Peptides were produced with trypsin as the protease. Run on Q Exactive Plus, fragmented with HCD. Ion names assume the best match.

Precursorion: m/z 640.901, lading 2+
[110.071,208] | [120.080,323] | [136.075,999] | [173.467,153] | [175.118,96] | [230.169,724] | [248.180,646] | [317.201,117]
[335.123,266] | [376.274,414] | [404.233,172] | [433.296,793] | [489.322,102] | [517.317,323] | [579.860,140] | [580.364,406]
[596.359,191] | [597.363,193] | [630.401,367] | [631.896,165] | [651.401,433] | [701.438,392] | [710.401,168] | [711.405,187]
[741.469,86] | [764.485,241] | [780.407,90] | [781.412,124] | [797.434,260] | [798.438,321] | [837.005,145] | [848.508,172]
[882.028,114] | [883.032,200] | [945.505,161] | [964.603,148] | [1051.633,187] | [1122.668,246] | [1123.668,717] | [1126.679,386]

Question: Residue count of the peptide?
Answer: A total of 8 residues.

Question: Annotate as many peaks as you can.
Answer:
ion	m/z
Imm-F	120.080
tag ion	230.169
b1+	317.201
y1+	376.274
b2+	404.233
y2+	433.296
a3+	489.322
b3+	517.317
y3+	580.364
b4+	630.401
prec-H2O++	631.896
y4+	651.401
b5+	701.438
y5+	764.485
b6+	848.508
y7+	964.603

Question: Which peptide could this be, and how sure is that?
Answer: [+229.1629]-SSLLAFGK[+229.1629] [0.99]